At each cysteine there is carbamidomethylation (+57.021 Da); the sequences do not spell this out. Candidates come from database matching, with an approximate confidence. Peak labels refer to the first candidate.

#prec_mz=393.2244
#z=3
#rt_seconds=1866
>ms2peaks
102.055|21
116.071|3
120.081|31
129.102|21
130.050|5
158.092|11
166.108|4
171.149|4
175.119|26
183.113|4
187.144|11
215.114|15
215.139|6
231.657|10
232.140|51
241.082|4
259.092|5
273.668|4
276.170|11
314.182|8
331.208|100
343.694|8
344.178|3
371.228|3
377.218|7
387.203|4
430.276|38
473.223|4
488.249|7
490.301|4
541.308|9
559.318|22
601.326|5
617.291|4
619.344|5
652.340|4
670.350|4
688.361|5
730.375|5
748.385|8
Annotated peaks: {"y1 +R": 175.119, "y2 +G": 232.140, "y3 +V": 331.208, "y3^2": 166.108, "y4 +V": 430.276, "y5 +E": 559.318, "y6 +E": 688.361, "b2 +FK": 276.170, "b3 +T": 377.218, "b4 +I": 490.301, "b5 +E": 619.344, "b6 +E": 748.385, "y1-17": 158.092, "y2-17": 215.114, "y3-17": 314.182, "y5-18": 541.308, "y6-18": 670.350, "b6-18": 730.375, "TI-28 internal": 187.144, "TI internal": 215.139, "EE-18 internal": 241.082, "EE internal": 259.092, "TIE internal": 344.178, "TIEE internal": 473.223, "imm(E)": 102.055, "imm(F)": 120.081}
Assignment: FKTIEEVVGR
Certainty: 95%
Molecular formula: C53H88N14O16; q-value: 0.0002; Taxon: Homo sapiens; Observed mass: 1176.651 Da; Order not shown by the fragments: F1-K2

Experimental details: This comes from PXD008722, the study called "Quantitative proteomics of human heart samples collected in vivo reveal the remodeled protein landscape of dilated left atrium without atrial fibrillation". Sampled organism(s): Homo sapiens. The sample: material: right atrium biopsy; clinical group: mitral valve regurgitation; fraction: 9. The protease used was trypsin. Fragmentation: HCD; instrument: Q Exactive.